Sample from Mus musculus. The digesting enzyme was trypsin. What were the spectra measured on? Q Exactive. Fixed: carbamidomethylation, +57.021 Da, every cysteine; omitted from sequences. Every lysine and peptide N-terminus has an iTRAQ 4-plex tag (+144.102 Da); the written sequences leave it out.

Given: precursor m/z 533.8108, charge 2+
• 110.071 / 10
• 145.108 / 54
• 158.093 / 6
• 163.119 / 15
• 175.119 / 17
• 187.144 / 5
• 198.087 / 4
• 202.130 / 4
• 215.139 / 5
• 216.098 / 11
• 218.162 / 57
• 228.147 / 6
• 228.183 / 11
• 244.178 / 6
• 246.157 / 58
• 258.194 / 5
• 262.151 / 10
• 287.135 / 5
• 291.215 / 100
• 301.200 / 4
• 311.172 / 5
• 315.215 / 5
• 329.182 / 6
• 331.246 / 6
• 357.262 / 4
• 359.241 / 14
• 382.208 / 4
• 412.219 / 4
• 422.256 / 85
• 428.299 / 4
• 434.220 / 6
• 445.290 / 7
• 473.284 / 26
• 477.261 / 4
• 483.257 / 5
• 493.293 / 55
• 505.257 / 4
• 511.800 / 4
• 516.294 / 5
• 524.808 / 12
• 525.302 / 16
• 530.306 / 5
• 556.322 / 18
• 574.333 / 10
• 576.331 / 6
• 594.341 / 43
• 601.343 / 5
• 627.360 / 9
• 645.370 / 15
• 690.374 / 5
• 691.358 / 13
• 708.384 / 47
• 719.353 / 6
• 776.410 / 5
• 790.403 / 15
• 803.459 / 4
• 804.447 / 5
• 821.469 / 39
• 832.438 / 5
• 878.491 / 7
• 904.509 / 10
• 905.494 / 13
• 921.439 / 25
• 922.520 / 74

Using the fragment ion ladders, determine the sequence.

A neutral mass of 1065.607 Da follows from the precursor at m/z 533.8108 with charge 2+.

y series | from C-terminus | start H2O + H+ (19.018):
y1 291.215: +272.197 = K(+144.10)
y2 422.256: +131.041 = M
y3 493.293: +71.037 = A
y4 594.341: +101.048 = T
y5 708.384: +114.043 = N
y6 821.469: +113.085 = L/I
Interval from the last y ion to the full peptide (MH+): 245.15 = T with the terminal +144.10

We read the b series from the N-terminus, starting from a proton (1.007):
b1 246.157: +245.150 = T with the terminal +144.10
b2 359.241: +113.084 = L/I
b3 473.284: +114.043 = N
b4 574.333: +101.049 = T
b5 645.370: +71.037 = A
b6 776.410: +131.040 = M
Interval from the last b ion to the full peptide (MH+ less H2O): 272.19 = K(+144.10)

The match is the peptide TLNTAMK. Its calculated mass is 1065.610 Da. Note that the steps do not separate L from I.

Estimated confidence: 0.99
Annotation:
* 145.108 = tag ion
* 198.087 = internal NT-H2O
* 216.098 = internal NT
* 218.162 = a1
* 246.157 = b1
* 287.135 = internal NTA
* 291.215 = y1
* 311.172 = internal LNT-H2O
* 329.182 = internal LNT
* 331.246 = a2
* 359.241 = b2
* 422.256 = y2
* 445.290 = a3
* 473.284 = b3
* 493.293 = y3
* 524.808 = parent-H2O 2+
* 525.302 = parent-NH3 2+
* 556.322 = b4-H2O
* 574.333 = b4
* 576.331 = y4-H2O
* 594.341 = y4
* 627.360 = b5-H2O
* 645.370 = b5
* 690.374 = y5-H2O
* 691.358 = y5-NH3
* 708.384 = y5
* 776.410 = b6
* 803.459 = y6-H2O
* 804.447 = y6-NH3
* 821.469 = y6